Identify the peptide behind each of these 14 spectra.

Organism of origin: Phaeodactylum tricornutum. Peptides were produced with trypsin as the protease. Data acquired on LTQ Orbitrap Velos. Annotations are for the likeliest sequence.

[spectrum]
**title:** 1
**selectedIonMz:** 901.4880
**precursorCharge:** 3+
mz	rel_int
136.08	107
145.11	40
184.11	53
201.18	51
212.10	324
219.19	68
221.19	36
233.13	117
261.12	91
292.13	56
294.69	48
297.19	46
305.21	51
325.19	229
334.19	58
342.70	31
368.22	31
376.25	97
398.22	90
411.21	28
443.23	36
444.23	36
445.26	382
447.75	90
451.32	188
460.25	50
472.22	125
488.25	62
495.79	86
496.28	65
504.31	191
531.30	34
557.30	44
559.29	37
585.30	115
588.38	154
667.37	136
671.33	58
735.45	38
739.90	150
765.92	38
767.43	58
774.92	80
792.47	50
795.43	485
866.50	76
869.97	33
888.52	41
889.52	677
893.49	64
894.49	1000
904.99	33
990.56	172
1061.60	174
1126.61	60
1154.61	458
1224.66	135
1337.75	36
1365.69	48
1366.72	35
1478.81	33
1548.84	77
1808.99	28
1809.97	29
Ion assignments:
451.32	y1
588.38	y2
294.69	y2++
735.45	y3
368.22	y3++
792.47	y4
889.52	y5
445.26	y5++
990.56	y6
495.79	y6++
1061.60	y7
531.30	y7++
1224.66	y8
1337.75	y9
1548.84	y11
774.92	y11++
904.99	y13++
376.25	b1
504.31	b2
667.37	b3
795.43	b4
894.49	b5
1154.61	b7
765.92	y11-H2O++
767.43	a4
866.50	a5
1126.61	a7
184.11	internal PN-CO
212.10	internal PN
233.13	internal PY-CO
261.12	internal PY
292.13	internal QY
325.19	internal QVP
472.22	internal PYPN
488.25	internal YQVP
585.30	internal PYPNL
136.08	Y immonium
Possible identities:
  [iTRAQ8plex]-AQYQVPYPNLYATPGFHK[iTRAQ8plex] (confidence 99%)
Modified residues: an iTRAQ 8-plex tag on the N-terminus and an iTRAQ 8-plex tag on K18
Monoisotopic mass: 2701.4478 Da
Precursor mass error: -2.1 ppm
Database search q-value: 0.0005
From protein: Uncharacterized protein (PHATRDRAFT_15214, B7G7D3)
Residues: 38-55
Observed mass: 2701.442 Da

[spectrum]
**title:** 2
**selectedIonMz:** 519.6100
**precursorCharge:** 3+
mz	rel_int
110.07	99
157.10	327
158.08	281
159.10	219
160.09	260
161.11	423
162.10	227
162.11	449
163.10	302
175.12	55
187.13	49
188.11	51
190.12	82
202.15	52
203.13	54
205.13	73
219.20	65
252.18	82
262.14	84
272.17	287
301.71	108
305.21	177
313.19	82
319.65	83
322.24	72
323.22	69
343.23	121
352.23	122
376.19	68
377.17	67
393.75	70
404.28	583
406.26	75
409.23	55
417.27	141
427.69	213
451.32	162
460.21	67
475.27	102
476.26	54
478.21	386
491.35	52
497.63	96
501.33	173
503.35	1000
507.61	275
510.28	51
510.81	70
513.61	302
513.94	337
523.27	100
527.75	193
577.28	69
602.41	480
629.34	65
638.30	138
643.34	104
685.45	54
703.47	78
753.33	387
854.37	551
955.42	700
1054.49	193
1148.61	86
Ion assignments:
175.12	y1
272.17	y2
409.23	y3
523.27	y4
262.14	y4++
638.30	y5
319.65	y5++
753.33	y6
377.17	y6++
854.37	y7
427.69	y7++
955.42	y8
478.21	y8++
1054.49	y9
527.75	y9++
577.28	y10++
404.28	b1
503.35	b2
602.41	b3
703.47	b4
1148.61	b8
643.34	b9++
513.61	parent-H2O+++
513.94	parent-NH3+++
110.07	H immonium
Possible identities:
  [iTRAQ8plex]-VVVTTDDNHPR (confidence 90%)
Modified residues: an iTRAQ 8-plex tag on the N-terminus
Monoisotopic mass: 1555.8261 Da
Precursor mass error: -11.5 ppm
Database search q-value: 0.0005
From protein: Serine/threonine-protein phosphatase PGAM5, mitochondrial (PHATRDRAFT_37201, B7G2E8)
Residues: 222-232
Observed mass: 1555.808 Da

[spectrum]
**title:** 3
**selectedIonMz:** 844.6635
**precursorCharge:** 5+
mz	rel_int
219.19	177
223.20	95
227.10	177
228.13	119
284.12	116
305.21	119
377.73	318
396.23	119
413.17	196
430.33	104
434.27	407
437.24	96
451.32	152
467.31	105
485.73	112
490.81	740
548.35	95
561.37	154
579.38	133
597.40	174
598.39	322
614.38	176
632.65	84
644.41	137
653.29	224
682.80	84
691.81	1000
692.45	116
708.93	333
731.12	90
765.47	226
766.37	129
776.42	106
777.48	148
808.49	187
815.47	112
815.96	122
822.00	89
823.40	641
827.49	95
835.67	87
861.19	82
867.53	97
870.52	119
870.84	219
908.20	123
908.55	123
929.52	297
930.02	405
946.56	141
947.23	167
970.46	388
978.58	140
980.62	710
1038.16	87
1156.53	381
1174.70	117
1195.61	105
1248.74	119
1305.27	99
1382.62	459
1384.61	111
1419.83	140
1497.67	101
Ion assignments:
653.29	y5
766.37	y6
823.40	y7
970.46	y8
485.73	y8++
1156.53	y10
1382.62	y12
691.81	y12++
377.73	b4++
867.53	b5
434.27	b5++
980.62	b6
490.81	b6++
644.41	b9++
708.93	b10++
765.47	b11++
1038.16	b13++
692.45	b13+++
1174.70	b16++
1305.27	b18++
870.52	b18+++
908.20	b19+++
946.56	b20+++
682.80	y12-H2O++
598.39	a3
227.10	internal PE
228.13	internal NI
284.12	internal PEG
413.17	internal PEGE
437.24	internal PPIE
Possible identities:
  [iTRAQ8plex]-ALHQLLPPIEILK[iTRAQ8plex]DSAFNIDPEGEFGLDDFTR (confidence 90%)
Modified residues: an iTRAQ 8-plex tag on the N-terminus and an iTRAQ 8-plex tag on K13
Monoisotopic mass: 4218.2462 Da
Precursor mass error: +8.3 ppm
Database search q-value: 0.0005
From protein: Mg-protoporphyrin IX chelatase (PHATRDRAFT_50740, B7FTA2)
Residues: 140-171
Observed mass: 4218.281 Da

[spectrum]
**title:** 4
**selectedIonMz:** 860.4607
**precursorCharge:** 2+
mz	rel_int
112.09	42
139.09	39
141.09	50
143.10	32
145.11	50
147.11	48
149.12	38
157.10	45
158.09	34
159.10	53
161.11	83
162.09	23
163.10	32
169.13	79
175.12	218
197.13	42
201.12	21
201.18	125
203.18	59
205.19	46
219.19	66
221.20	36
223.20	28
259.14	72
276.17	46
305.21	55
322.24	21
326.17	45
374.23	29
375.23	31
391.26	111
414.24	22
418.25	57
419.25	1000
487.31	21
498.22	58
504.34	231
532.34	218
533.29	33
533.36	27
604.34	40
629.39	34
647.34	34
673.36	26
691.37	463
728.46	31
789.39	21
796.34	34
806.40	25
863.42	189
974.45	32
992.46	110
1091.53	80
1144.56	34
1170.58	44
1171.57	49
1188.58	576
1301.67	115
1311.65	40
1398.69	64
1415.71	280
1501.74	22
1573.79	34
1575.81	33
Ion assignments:
175.12	y1
276.17	y2
375.23	y3
604.34	y6
691.37	y7
806.40	y8
863.42	y9
992.46	y10
1091.53	y11
1188.58	y12
1301.67	y13
419.25	b1
532.34	b2
629.39	b3
728.46	b4
158.09	y1-NH3
259.14	y2-NH3
673.36	y7-H2O
974.45	y10-H2O
1171.57	y12-NH3
391.26	a1
504.34	a2
169.13	internal PV-CO
197.13	internal PV
201.12	internal TV
326.17	internal PVE
498.22	internal PVEGD
112.09	R-NH3 immonium
Possible identities:
  [iTRAQ8plex]-NLPVEGDSAGTVTR (confidence 99%)
Modified residues: an iTRAQ 8-plex tag on the N-terminus
Monoisotopic mass: 1718.9106 Da
Precursor mass error: -2.2 ppm
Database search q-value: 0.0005
From protein: peptidylprolyl isomerase (PTTT1_LOCUS20880, A0A8J9S4F8)
Residues: 79-92
Observed mass: 1718.907 Da

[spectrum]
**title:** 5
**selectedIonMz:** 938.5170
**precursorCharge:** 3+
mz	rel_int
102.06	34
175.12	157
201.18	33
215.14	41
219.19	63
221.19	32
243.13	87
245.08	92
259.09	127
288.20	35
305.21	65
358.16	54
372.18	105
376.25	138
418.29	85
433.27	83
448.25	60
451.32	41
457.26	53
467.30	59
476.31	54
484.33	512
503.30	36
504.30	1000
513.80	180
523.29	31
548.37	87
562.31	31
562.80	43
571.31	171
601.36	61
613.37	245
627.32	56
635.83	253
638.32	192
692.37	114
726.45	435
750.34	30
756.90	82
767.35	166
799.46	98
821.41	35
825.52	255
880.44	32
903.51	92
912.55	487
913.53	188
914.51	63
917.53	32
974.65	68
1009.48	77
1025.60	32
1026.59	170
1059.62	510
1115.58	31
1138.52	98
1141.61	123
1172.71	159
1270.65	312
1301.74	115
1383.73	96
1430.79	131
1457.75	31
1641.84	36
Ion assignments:
175.12	y1
288.20	y2
484.33	y4
613.37	y5
726.45	y6
825.52	y7
912.55	y8
1059.62	y9
1172.71	y10
1301.74	y11
1430.79	y12
376.25	b1
433.27	b2
504.30	b3
601.36	b4
799.46	b6
1026.59	b8
1141.61	b9
1270.65	b10
1383.73	b11
1641.84	b13
467.30	y4-NH3
476.31	a3
215.14	internal EI-CO
243.13	internal EI
245.08	internal DE
259.09	internal EE
358.16	internal LDE
372.18	internal EIE
523.29	internal PPTNL
638.32	internal PPTNLD
102.06	E immonium
Possible identities:
  [iTRAQ8plex]-AGAPPTNLDEIEELFSVIEPVIR (confidence 99%)
Modified residues: an iTRAQ 8-plex tag on the N-terminus
Monoisotopic mass: 2812.5165 Da
Precursor mass error: +4.5 ppm
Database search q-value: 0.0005
From protein: Vacuolar protein sorting-associated protein 35 (PHATR_43830, B5Y4G7)
Residues: 854-876
Observed mass: 2812.529 Da

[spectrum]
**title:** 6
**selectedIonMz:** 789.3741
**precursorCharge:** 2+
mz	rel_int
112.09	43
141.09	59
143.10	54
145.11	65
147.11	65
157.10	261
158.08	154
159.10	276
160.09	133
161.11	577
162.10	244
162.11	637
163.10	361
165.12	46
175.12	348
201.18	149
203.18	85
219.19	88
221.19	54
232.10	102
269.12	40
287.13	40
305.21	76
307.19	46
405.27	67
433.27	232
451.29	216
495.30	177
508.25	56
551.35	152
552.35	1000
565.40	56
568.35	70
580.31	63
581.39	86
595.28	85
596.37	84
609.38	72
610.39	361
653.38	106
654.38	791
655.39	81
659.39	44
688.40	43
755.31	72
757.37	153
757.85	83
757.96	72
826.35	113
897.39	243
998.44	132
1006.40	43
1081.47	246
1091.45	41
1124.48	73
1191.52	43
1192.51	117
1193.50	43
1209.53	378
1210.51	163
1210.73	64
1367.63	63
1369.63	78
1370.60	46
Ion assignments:
175.12	y1
508.25	y4
595.28	y5
755.31	y6
826.35	y7
897.39	y8
998.44	y9
433.27	b1
580.31	b2
287.13	y2-NH3
1081.47	y10-CH4SO
405.27	a1
757.37	parent-CH4SO++
112.09	R-NH3 immonium
Possible identities:
  [iTRAQ8plex]-QM[Oxidation]TAAC[Carbamidomethyl]SGFER (confidence 90%)
Modified residues: an iTRAQ 8-plex tag on the N-terminus, oxidation on M2 and carbamidomethylation on C6
Monoisotopic mass: 1576.7281 Da
Precursor mass error: +3.5 ppm
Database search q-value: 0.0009
From protein: aspartate--tRNA ligase (PTTT1_LOCUS7921, A0A8J9TF93)
Residues: 332-342
Observed mass: 1576.734 Da

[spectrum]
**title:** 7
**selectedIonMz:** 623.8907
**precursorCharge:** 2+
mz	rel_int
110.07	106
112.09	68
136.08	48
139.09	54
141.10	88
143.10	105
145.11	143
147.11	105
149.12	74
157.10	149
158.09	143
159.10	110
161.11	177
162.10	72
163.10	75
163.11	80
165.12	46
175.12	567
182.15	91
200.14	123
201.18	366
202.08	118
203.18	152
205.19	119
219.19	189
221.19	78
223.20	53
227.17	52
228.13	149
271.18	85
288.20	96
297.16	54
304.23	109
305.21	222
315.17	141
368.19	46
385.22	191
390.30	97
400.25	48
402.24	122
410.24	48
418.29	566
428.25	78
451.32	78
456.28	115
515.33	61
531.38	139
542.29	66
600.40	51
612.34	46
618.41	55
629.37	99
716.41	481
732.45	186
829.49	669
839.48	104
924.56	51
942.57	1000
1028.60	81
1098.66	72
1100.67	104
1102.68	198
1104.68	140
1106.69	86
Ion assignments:
175.12	y1
288.20	y2
402.24	y3
515.33	y4
629.37	y5
716.41	y6
829.49	y7
418.29	b1
531.38	b2
618.41	b3
732.45	b4
158.09	y1-NH3
271.18	y2-NH3
385.22	y3-NH3
612.34	y5-NH3
600.40	b3-H2O
390.30	a1
200.14	internal NI-CO
202.08	internal SN
228.13	internal NI
297.16	internal ISN-H2O
315.17	internal ISN
428.25	internal ISNI
112.09	R-NH3 immonium
305.21	whole tag
Possible identities:
  [iTRAQ8plex]-IISNINLR (confidence 99%)
Modified residues: an iTRAQ 8-plex tag on the N-terminus
Monoisotopic mass: 1245.7712 Da
Precursor mass error: -3.5 ppm
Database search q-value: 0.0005
From protein: Ribosomal protein S10 (rps10, F1DGN3)
Residues: 111-118
Observed mass: 1245.767 Da

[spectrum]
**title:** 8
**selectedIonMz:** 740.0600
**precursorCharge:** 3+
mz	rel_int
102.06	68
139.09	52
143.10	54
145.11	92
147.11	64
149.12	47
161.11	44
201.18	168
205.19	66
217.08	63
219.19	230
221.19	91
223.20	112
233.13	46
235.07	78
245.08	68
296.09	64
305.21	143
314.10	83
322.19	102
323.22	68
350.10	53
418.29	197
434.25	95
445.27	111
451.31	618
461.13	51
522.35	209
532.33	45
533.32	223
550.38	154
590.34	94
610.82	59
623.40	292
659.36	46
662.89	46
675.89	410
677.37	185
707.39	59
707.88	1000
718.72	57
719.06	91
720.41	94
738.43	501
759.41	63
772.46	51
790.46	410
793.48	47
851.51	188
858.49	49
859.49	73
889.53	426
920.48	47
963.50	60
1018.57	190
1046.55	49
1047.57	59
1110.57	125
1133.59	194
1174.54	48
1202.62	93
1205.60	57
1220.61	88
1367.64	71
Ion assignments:
451.31	y1
522.35	y2
623.40	y3
738.43	y4
851.51	y5
418.29	b1
590.34	b3
677.37	b4
790.46	b5
889.53	b6
1018.57	b7
1133.59	b8
1220.61	b9
1367.64	b10
720.41	y4-H2O
659.36	b4-H2O
1202.62	b9-H2O
718.72	parent-CH4SO+++
217.08	internal DT
235.07	internal SM[Oxidation]
245.08	internal ED
102.06	E immonium
305.21	whole tag
719.06	parent-CH4SO+++ isotope
Possible identities:
  [iTRAQ8plex]-IGDSLVEDSM[Oxidation]IDTAK[iTRAQ8plex] (confidence 98%)
Modified residues: an iTRAQ 8-plex tag on the N-terminus, oxidation on M10 and an iTRAQ 8-plex tag on K15
Monoisotopic mass: 2217.1660 Da
Precursor mass error: -3.5 ppm
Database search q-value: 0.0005
From protein: Phosphoglycerate kinase (PTTT1_LOCUS21198, A0A8J9S5R0)
Residues: 265-279
Observed mass: 2217.158 Da

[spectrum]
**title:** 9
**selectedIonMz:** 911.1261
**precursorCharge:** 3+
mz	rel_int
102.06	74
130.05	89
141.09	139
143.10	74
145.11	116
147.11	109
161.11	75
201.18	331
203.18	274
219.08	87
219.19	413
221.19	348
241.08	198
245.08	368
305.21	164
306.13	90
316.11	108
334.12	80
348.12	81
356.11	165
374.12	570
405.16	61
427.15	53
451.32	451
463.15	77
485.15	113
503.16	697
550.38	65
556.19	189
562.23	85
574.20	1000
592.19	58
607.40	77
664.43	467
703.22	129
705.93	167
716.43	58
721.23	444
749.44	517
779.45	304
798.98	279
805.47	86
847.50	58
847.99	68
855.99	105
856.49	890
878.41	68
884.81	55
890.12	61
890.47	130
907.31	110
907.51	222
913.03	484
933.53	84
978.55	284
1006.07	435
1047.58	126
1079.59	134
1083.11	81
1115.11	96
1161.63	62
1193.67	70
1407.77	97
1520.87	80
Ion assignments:
451.32	y1
550.38	y2
607.40	y3
664.43	y4
779.45	y5
907.51	y6
978.55	y7
705.93	y8++
749.44	y9++
798.98	y10++
856.49	y11++
913.03	y12++
1006.07	y13++
1079.59	y14++
1115.11	y15++
130.05	b1
374.12	b3
503.16	b4
574.20	b5
721.23	b6
907.31	b7
1047.58	y14-CH4SO++
1083.11	y15-CH4SO++
241.08	b2-H2O
356.11	b3-H2O
485.15	b4-H2O
556.19	b5-H2O
703.22	b6-H2O
102.06	a1
219.08	internal AM[Oxidation]
245.08	internal ED
306.13	internal M[Oxidation]W-CO
316.11	internal DEA
334.12	internal M[Oxidation]W
348.12	internal EAM[Oxidation]
405.16	internal AM[Oxidation]W
562.23	internal M[Oxidation]WID
305.21	whole tag
Possible identities:
  [Acetyl]-SEDEAM[Oxidation]WIDVSK[iTRAQ8plex]AQDGGVK[iTRAQ8plex] (confidence 99%)
Modified residues: acetylation on the N-terminus, oxidation on M6, an iTRAQ 8-plex tag on K12 and an iTRAQ 8-plex tag on K19
Monoisotopic mass: 2730.3632 Da
Precursor mass error: -2.5 ppm
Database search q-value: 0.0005
From protein: peptidylprolyl isomerase (PTTT1_LOCUS36602, A0A8J9X4R7)
Residues: 2-20
Observed mass: 2730.356 Da

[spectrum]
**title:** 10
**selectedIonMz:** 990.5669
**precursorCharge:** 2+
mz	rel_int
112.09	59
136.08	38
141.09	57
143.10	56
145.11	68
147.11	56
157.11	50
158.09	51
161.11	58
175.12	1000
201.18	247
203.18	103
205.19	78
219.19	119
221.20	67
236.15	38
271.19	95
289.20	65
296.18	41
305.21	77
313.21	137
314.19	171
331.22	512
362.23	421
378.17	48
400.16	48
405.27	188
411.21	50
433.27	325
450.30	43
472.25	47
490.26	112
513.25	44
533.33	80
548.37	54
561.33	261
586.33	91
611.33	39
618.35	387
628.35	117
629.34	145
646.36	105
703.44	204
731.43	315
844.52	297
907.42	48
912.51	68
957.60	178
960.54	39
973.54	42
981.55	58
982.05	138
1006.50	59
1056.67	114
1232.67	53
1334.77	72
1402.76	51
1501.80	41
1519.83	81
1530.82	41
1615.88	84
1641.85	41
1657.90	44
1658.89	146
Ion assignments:
175.12	y1
331.22	y2
646.36	y5
362.23	b1
433.27	b2
561.33	b3
618.35	b4
731.43	b5
844.52	b6
957.60	b7
1056.67	b8
1334.77	b10
157.11	y1-H2O
158.09	y1-NH3
313.21	y2-H2O
314.19	y2-NH3
628.35	y5-H2O
629.34	y5-NH3
907.42	y7-NH3
1006.50	y8-NH3
1232.67	y10-NH3
1402.76	y12-NH3
1530.82	y13-NH3
405.27	a2
533.33	a3
703.44	a5
981.55	parent-H2O++
982.05	parent-NH3++
378.17	internal VYD
472.25	internal VTDR
112.09	R-NH3 immonium
136.08	Y immonium
305.21	whole tag
Possible identities:
  [iTRAQ8plex]-GAQGILLVYDVTDRR (confidence 99%)
Modified residues: an iTRAQ 8-plex tag on the N-terminus
Monoisotopic mass: 1979.1107 Da
Precursor mass error: +4.3 ppm
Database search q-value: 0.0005
From protein: Ras-related protein Rab-1 (PTTT1_LOCUS31485, A0A8J9SAD2)
Residues: 85-99
Observed mass: 1979.119 Da

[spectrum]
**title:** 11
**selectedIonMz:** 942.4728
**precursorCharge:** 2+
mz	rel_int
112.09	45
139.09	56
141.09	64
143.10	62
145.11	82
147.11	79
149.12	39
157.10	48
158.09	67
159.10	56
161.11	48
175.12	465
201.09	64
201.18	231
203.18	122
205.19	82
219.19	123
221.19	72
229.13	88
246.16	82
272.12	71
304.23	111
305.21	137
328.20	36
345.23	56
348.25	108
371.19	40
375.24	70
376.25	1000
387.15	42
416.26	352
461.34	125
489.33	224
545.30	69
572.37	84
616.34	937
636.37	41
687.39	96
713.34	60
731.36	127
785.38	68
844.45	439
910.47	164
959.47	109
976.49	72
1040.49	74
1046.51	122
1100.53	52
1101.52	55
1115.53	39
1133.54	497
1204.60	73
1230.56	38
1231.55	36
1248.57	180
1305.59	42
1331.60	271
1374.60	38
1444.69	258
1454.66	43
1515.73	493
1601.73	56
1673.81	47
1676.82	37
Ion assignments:
175.12	y1
246.16	y2
345.23	y3
416.26	y4
545.30	y5
616.34	y6
731.36	y7
844.45	y8
959.47	y9
1046.51	y10
1133.54	y11
1248.57	y12
376.25	b1
489.33	b2
636.37	b3
1040.49	b7
158.09	y1-NH3
229.13	y2-NH3
328.20	y3-NH3
713.34	y7-H2O
1115.53	y11-H2O
1230.56	y12-H2O
1231.55	y12-NH3
1331.60	y13-CH4SO
1444.69	y14-CH4SO
572.37	b3-CH4SO
687.39	b4-CH4SO
976.49	b7-CH4SO
1204.60	b9-CH4SO
348.25	a1
461.34	a2
910.47	parent-CH4SO++
201.09	internal AE
272.12	internal AEA
371.19	internal AEAV
387.15	internal DAEA
112.09	R-NH3 immonium
Possible identities:
  [iTRAQ8plex]-ALM[Oxidation]DSSDLDAEAVAR (confidence 99%)
Modified residues: an iTRAQ 8-plex tag on the N-terminus and oxidation on M3
Monoisotopic mass: 1882.9249 Da
Precursor mass error: +3.3 ppm
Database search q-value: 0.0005
From protein: Uncharacterized protein (PHATR_21135, B5Y3Y0)
Residues: 129-143
Observed mass: 1882.931 Da

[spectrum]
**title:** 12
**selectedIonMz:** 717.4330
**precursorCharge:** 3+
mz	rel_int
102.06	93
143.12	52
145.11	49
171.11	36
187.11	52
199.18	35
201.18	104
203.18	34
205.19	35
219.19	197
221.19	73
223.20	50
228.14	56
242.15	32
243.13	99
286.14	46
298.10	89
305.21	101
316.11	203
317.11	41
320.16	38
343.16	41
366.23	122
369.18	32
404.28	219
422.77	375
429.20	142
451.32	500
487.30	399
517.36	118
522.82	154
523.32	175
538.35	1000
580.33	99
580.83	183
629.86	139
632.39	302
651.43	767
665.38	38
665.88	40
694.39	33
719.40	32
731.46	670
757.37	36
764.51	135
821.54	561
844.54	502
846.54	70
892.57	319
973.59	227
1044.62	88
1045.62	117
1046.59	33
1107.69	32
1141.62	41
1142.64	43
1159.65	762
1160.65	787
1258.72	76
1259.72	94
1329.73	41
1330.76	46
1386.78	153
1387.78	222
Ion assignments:
451.32	y1
538.35	y2
651.43	y3
764.51	y4
821.54	y5
892.57	y6
404.28	b1
517.36	b2
632.39	b3
731.46	b4
844.54	b5
973.59	b6
1044.62	b7
1159.65	b8
1258.72	b9
1386.78	b11
143.12	internal VA-CO
171.11	internal VA
242.15	internal AGI
243.13	internal LE
298.10	internal EAD-H2O
316.11	internal EAD
429.20	internal LEAD
102.06	E immonium
1160.65	b8 isotope
1259.72	b9 isotope
1387.78	b11 isotope
Possible identities:
  [iTRAQ8plex]-VLDVLEADVAGILSK[iTRAQ8plex] (confidence 99%)
Modified residues: an iTRAQ 8-plex tag on the N-terminus and an iTRAQ 8-plex tag on K15
Monoisotopic mass: 2149.2819 Da
Precursor mass error: -2.2 ppm
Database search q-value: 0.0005
From protein: Uncharacterized protein (PHATRDRAFT_42758, B7FPF6)
Residues: 659-673
Observed mass: 2149.277 Da

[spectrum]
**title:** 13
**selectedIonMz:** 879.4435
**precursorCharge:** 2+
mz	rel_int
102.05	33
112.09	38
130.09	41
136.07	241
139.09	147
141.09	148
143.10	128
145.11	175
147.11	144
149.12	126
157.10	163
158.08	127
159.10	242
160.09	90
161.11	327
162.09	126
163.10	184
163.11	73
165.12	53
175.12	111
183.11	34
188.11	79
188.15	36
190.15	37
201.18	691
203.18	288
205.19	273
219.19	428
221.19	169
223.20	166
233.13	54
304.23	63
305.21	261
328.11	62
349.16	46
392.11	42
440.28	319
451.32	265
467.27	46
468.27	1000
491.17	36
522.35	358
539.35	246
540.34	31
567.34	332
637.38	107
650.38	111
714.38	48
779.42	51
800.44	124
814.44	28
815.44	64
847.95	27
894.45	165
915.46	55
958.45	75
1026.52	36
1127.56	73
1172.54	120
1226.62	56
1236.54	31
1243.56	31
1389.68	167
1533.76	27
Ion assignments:
451.32	y1
522.35	y2
637.38	y3
800.44	y4
915.46	y5
468.27	b1
567.34	b2
714.38	b3
958.45	b5
1236.54	b7
1026.52	y6-H2O
650.38	b3-CH4SO
779.42	b4-CH4SO
894.45	b5-CH4SO
1243.56	b8-CH4SO
440.28	a1
539.35	a2
392.11	internal M[Oxidation]ED
491.17	internal VM[Oxidation]ED
102.05	E immonium
136.07	Y immonium
305.21	whole tag
Possible identities:
  [iTRAQ8plex]-YVM[Oxidation]EDYDAK[iTRAQ8plex] (confidence 99%)
Modified residues: an iTRAQ 8-plex tag on the N-terminus, oxidation on M3 and an iTRAQ 8-plex tag on K9
Monoisotopic mass: 1756.8803 Da
Precursor mass error: -4.5 ppm
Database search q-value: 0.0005
From protein: Uncharacterized protein (PHATRDRAFT_54686, B7G2A6)
Residues: 95-103
Observed mass: 1756.872 Da

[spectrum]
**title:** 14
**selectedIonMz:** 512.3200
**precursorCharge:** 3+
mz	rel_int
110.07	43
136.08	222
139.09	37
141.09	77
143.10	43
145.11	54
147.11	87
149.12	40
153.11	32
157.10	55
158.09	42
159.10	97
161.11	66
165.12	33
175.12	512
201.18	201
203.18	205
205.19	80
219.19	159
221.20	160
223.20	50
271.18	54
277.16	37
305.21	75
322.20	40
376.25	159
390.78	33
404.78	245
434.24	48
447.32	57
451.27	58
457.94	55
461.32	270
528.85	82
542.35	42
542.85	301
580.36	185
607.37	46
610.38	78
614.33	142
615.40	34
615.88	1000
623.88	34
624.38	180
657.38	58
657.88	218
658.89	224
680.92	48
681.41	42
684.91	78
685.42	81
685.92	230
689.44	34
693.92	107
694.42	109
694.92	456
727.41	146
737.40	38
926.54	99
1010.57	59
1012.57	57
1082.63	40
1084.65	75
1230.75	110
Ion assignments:
175.12	y1
614.33	y4
727.41	y5
580.36	y6++
376.25	b1
404.78	b2++
461.32	b3++
542.85	b4++
624.38	b5++
680.92	b6++
158.09	y1-NH3
271.18	y2-NH3
434.24	y3-NH3
136.08	Y immonium
305.21	whole tag
Possible identities:
  [iTRAQ8plex]-AK[iTRAQ8plex]LYYLR (confidence 99%)
Modified residues: an iTRAQ 8-plex tag on the N-terminus and an iTRAQ 8-plex tag on K2
Monoisotopic mass: 1533.9493 Da
Precursor mass error: -7.2 ppm
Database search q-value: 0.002
From protein: Large ribosomal subunit protein bL19c (rpl19, A0T0C7)
Residues: 100-106
Observed mass: 1533.938 Da